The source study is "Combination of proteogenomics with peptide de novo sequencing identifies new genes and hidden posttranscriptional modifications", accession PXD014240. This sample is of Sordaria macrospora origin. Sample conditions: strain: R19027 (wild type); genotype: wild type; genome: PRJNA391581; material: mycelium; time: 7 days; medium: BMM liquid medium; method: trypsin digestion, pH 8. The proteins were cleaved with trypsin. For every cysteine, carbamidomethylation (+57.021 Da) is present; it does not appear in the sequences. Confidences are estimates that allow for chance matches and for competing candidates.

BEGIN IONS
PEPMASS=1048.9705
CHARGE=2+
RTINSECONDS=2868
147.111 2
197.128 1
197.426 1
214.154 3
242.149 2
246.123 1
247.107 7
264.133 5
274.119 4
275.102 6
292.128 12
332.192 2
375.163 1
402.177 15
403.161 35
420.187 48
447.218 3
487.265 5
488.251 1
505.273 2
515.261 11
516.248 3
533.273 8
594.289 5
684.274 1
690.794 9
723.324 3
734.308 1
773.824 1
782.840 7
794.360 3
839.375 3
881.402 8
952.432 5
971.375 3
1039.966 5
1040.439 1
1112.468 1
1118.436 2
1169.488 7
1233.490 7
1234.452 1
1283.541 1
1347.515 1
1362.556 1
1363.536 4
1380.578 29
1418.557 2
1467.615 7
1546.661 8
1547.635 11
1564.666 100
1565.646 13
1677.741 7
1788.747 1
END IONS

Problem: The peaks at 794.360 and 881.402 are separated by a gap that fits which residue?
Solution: Observed 87.042, residue mass 87.032, matched to serine (S).

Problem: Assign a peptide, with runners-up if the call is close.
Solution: QYQIPSPNGCASAEFDNAK [almost certain, 99%]

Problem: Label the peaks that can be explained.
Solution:
* 147.11 = y1
* 214.15 = int QI-CO
* 242.15 = int QI
* 264.13 = a2
* 274.12 = b2-H2O
* 275.10 = b2-NH3
* 292.13 = b2
* 332.19 = y3
* 402.18 = b3-H2O
* 403.16 = b3-NH3
* 420.19 = b3
* 447.22 = y4
* 505.27 = a4
* 515.26 = b4-H2O
* 516.25 = b4-NH3
* 533.27 = b4
* 594.29 = y5
* 690.79 = y13(2+)
* 723.32 = y6
* 734.31 = y14(2+)
* 773.82 = y15-H2O(2+)
* 782.84 = y15(2+)
* 794.36 = y7
* 839.38 = y16(2+)
* 881.40 = y8
* 952.43 = y9
* 1039.97 = p-H2O(2+)
* 1040.44 = p-NH3(2+)
* 1112.47 = y10
* 1169.49 = y11
* 1283.54 = y12
* 1362.56 = y13-H2O
* 1363.54 = y13-NH3
* 1380.58 = y13
* 1467.62 = y14
* 1546.66 = y15-H2O
* 1547.64 = y15-NH3
* 1564.67 = y15
* 1677.74 = y16

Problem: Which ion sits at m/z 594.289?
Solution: What appears at m/z 594.289 is y5, namely the last 5 residues (FDNAK), charge 1+.

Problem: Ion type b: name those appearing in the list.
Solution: b2, b3 and b4.